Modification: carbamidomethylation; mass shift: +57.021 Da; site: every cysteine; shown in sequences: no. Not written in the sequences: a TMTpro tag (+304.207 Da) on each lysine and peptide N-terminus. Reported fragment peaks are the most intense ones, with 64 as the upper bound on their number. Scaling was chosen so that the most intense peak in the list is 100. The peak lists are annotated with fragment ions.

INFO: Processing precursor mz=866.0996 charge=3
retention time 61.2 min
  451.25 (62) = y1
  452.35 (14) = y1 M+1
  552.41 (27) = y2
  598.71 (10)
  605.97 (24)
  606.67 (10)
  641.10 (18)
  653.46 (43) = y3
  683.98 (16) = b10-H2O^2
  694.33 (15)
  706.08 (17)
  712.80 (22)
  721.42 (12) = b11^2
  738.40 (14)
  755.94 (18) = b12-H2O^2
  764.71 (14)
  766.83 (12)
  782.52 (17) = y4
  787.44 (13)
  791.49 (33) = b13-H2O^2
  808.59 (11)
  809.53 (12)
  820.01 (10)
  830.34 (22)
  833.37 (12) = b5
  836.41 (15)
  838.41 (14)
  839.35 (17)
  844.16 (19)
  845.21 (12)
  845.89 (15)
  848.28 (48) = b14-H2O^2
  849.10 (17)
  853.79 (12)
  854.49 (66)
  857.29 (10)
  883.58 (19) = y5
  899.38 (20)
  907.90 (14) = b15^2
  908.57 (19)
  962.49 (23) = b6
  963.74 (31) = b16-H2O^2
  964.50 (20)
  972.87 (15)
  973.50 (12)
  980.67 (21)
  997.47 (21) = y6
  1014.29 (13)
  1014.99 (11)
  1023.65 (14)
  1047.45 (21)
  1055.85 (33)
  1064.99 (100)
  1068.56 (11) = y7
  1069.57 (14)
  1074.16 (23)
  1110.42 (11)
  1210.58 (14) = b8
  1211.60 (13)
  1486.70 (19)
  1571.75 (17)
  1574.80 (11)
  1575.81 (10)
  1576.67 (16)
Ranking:
#1 S[Formyl]ENGLEFTSSGSANTETTK: 0.80
Observed mass: 2595.277 Da

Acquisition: Species of origin: Mus musculus. Conditions of this sample: material: liver; mixed channels: liver from 8 mouse strains (129S1/SvImJ, A/J, C57BL/6J, CAST/EiJ, NOD/ShiLtJ, NZO/HlLtJ, PWK/PhJ, WSB/EiJ). The digesting enzyme was trypsin. Acquisition: CID on Orbitrap Eclipse. Low-resolution MS/MS; allow 0.5 m/z on fragment masses.